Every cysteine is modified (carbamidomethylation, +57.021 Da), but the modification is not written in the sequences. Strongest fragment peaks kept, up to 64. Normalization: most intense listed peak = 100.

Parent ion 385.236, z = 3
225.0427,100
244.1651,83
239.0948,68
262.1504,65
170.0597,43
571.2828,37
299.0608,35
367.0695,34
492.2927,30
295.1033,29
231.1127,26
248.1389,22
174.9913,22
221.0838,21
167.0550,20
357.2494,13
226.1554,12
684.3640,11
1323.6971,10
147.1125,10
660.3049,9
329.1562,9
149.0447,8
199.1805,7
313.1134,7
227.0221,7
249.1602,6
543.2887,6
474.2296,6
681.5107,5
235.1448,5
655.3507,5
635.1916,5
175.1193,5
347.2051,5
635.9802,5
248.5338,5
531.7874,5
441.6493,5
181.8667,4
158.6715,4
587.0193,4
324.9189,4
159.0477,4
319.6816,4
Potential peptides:
- GDRIELLLPK | firm
Calculated mass: 1152.6867 Da
Cleavages seen: 6 of 9
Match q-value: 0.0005
Order not fixed by the main ion series: G1-R3, I4-E5
Explained peaks: 244.1651 [y2], 571.2828 [b5], 357.2494 [y3], 226.1554 [y2-H2O], 684.3640 [b6], 147.1125 [y1], 329.1562 [b3], 543.2887 [a5]

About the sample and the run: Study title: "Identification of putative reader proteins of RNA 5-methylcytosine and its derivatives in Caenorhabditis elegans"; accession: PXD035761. Origin (species): Caenorhabditis elegans. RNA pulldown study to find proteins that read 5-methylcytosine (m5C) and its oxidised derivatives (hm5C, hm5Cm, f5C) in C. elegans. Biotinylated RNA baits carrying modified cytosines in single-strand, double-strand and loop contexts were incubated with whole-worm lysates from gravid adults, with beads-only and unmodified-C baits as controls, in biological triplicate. Experimental condition: material: whole worm lysate, RNA bait pulldown; time: gravid adult; medium: NGM plates with E. coli HB101. Peptides were generated by digestion with trypsin. The instrument in this experiment was Q Exactive. Fragment peaks have been charge-reduced to 1+ wherever their charge could be determined.